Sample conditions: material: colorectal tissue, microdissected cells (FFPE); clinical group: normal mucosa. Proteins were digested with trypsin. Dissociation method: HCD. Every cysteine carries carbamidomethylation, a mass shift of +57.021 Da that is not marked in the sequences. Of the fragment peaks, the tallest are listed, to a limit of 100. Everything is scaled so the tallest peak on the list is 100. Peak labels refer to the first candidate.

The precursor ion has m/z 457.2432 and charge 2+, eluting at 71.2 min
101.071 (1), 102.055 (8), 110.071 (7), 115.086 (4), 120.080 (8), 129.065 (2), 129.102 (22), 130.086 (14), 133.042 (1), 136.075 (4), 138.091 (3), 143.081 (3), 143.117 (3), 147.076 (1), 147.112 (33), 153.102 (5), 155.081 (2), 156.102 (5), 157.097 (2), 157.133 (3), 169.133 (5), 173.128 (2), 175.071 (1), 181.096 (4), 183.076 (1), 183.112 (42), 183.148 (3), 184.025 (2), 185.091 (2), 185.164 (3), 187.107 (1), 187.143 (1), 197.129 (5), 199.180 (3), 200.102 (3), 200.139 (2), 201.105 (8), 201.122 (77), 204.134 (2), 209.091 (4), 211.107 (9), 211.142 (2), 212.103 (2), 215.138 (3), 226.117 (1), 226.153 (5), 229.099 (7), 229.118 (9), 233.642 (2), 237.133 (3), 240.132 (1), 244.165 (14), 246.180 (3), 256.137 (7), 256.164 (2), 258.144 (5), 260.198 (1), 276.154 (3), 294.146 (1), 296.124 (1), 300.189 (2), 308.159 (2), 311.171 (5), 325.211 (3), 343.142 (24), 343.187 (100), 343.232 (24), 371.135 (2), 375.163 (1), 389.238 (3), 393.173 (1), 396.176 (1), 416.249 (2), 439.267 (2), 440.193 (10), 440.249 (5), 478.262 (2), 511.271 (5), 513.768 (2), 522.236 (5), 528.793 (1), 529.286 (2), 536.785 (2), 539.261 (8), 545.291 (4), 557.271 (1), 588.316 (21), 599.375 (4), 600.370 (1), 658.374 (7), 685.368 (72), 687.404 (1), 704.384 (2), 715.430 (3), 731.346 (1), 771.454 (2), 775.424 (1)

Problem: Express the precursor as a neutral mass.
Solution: It comes to 912.472 Da, via (m/z − 1.00728) × 2.

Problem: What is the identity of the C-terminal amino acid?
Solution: Lysine, symbol K.

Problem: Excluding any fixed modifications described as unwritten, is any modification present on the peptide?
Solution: No modification to report.

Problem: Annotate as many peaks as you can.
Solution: 147.112: y1+, 246.180: y2+, 343.232: y3+, 588.316: y5+, 685.368: y6+, 343.187: y6++, 229.118: b2+, 129.102: y1-H2O+, 130.086: y1-NH3+, 439.267: y4-H2O+, 440.249: y4-NH3+, 211.107: b2-H2O+, 308.159: b3-H2O+, 102.055: a1+, 201.122: a2+, 169.133: internal VP-CO, 197.129: internal VP, 201.105: internal PM-CO, 212.103: internal NP, 229.099: internal PM, 311.171: internal NPV, 343.142: internal PMN, 440.193: internal PMNP, 539.261: internal PMNPV

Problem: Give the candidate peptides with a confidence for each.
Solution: EVPMNPVK (confident, 98%)

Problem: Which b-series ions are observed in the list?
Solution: b2.

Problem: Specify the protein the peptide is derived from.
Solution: Interferon regulatory factor 6 (IRF6, O14896), residues 102 to 109.

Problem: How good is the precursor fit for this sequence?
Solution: m/z calculated: 457.2442. Resulting error: -2.2 ppm.

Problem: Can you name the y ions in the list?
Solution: y1, y2, y3, y5 and y6.